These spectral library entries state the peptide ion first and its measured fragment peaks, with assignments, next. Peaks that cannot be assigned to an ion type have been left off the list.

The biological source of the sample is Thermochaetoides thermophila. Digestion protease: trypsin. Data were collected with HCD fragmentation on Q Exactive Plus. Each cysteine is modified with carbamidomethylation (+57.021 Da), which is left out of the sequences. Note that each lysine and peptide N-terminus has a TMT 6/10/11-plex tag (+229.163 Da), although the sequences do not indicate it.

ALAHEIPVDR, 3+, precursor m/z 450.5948
BEGIN PEAKS
102.0547|2% <imm. E>
110.0710|61% <imm. H>
158.0919|2% <y1-NH3>
169.1331|6% <int PV-CO>
175.1184|27% <y1>
197.1281|5% <int PV>
230.1694|5% <whole tag>
243.6365|6% <y4++>
267.1080|3% <int HE>
273.1185|4% <y2-NH3>
290.1449|3% <y2>
301.2061|7% <b1>
311.6962|46% <b4++>
312.1545|4% <int PVD>
376.2173|33% <b5++>
386.2950|3% <a2>
389.2130|5% <y3>
414.2899|23% <b2>
432.7596|3% <b6++>
457.3322|6% <a3>
468.2550|2% <y4-H2O>
469.2386|10% <y4-NH3>
485.3271|100% <b3>
486.2658|76% <y4>
594.3910|4% <a4>
599.3495|22% <y5>
622.3859|13% <b4>
710.3821|4% <y6-H2O>
728.3921|18% <y6>
751.4289|8% <b5>
END PEAKS
How sure: 99%

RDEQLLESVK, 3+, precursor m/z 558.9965
BEGIN PEAKS
230.1696|35% <whole tag>
251.1521|17% <b2++>
315.6729|20% <b3++>
376.2744|88% <y1>
379.7021|35% <b4++>
436.2443|53% <b5++>
475.3428|31% <y2>
492.7864|54% <b6++>
552.9939|23% <prec-H2O+++>
557.3076|70% <b7++>
562.3745|100% <y3>
600.8233|22% <b8++>
673.4063|15% <y4-H2O>
691.4171|92% <y4>
741.3713|25% <b4-NH3>
804.5015|36% <y5>
854.4560|21% <b5-NH3>
END PEAKS
How sure: 99%

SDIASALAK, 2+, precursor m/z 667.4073
BEGIN PEAKS
230.1694|72% <whole tag>
289.2059|6% <a1>
317.2014|14% <b1>
376.2744|45% <y1>
432.2277|100% <b2>
447.3115|43% <y2>
517.3173|8% <a3>
545.3116|38% <b3>
560.3951|30% <y3>
616.3486|36% <b4>
631.4324|21% <y4>
658.4023|31% <prec-H2O++>
703.3805|27% <b5>
718.4644|46% <y5>
746.4231|6% <a6>
756.4066|13% <b6-H2O>
774.4180|42% <b6>
789.5015|55% <y6>
887.5017|49% <b7>
902.5859|53% <y7>
958.5387|36% <b8>
1017.6146|18% <y8>
END PEAKS
How sure: 99%

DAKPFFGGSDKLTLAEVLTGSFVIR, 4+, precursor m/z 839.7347
BEGIN PEAKS
120.0804|52% <imm. F>
175.1185|27% <y1>
230.1695|21% <whole tag>
387.2482|31% <b3++>
509.3080|18% <b5++>
582.8430|20% <b6++>
651.0446|20% <b12+++>
678.3922|32% <y6>
684.7279|35% <b13+++>
722.4239|29% <b14+++>
740.8948|39% <b10++>
746.1019|45% <b15+++>
779.4401|58% <y7>
789.1158|100% <b16+++>
822.1387|66% <b17+++>
835.2340|28% <prec-H2O++++>
835.4858|36% <prec-NH3++++>
835.7324|32% <prec-NH3++++ 13C>
859.8328|38% <b18+++>
892.5229|50% <y8>
938.5754|42% <y15++>
991.5906|27% <y9>
1004.5783|21% <y24+++>
1096.6238|24% <y19++>
1120.6315|27% <y10>
1191.6696|26% <y11>
1292.2211|27% <y22++>
END PEAKS
How sure: 99%